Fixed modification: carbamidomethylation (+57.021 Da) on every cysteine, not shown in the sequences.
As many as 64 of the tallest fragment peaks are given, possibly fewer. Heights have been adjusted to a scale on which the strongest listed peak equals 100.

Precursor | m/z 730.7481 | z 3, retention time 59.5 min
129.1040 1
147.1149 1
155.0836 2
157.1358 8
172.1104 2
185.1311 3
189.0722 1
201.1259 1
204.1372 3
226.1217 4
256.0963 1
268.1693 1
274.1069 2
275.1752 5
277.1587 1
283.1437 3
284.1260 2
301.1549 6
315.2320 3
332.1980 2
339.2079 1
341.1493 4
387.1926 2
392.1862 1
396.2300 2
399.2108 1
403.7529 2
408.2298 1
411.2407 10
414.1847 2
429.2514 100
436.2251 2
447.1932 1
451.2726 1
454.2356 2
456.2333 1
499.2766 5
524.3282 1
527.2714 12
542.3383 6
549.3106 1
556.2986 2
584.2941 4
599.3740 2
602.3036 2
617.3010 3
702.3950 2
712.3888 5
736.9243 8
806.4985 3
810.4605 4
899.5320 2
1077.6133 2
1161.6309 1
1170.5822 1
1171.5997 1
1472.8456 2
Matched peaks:
- 147.1149: y1
- 204.1372: y2
- 275.1752: y3
- 1077.6133: y11
- 1472.8456: y15
- 736.9243: y15++
- 810.4605: y16++
- 185.1311: b2
- 387.1926: b4
- 129.1040: y1-H2O
- 157.1358: a2
Top candidate: ALN(+0.98)SAIFPGIQGGPLEHVIAGK [85%]
Chemical formula: C100H160N26O29
Explained intensity: 15%
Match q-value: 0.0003
Neutral mass: 2189.222 Da
Order not shown by the fragments: A1-L2, N3-S4, A5-I6, P8-Q11, G12-I19

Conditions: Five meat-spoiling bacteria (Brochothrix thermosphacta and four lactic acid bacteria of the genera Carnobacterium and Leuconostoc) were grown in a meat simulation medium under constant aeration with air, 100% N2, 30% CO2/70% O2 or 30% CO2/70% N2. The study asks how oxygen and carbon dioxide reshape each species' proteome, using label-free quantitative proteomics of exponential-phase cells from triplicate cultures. Experimental condition: material: bacterial cells; medium: meat simulation medium; time: exponential growth phase. The digestion used trypsin. Precursors were fragmented using HCD; instrument: Q Exactive HF-X.